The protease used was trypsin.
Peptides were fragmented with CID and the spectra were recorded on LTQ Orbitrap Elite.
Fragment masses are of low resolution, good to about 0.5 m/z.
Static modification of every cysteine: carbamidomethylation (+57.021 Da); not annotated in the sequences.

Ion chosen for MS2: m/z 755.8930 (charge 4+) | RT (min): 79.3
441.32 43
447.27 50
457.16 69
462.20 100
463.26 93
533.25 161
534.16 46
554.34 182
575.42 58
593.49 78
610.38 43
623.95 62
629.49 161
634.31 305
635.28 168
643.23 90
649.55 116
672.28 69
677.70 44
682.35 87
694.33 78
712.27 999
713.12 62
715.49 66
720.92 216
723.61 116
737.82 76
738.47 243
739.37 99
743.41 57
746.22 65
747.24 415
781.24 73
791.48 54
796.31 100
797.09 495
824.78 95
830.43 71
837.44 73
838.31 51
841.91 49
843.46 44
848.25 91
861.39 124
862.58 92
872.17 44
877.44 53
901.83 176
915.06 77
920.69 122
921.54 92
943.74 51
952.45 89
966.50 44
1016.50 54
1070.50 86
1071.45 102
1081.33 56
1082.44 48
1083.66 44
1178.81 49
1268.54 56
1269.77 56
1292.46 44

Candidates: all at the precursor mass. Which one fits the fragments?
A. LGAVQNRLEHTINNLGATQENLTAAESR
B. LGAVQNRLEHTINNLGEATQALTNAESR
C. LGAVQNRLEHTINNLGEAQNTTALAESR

Candidate A.

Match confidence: confident, 99%
Annotation: 462.20 = y4; 533.25 = y5; 534.16 = y5 isotope; 634.31 = y6; 635.28 = y6 isotope; 720.92 = b20³⁺; 723.61 = y20³⁺ or b13²⁺; 747.24 = y7; 837.44 = b15²⁺; 843.46 = y8-H2O; 861.39 = y8; 901.83 = y17²⁺ or b17²⁺; 920.69 = b26³⁺; 952.45 = y18²⁺ or b18²⁺; 1071.45 = b20-H2O²⁺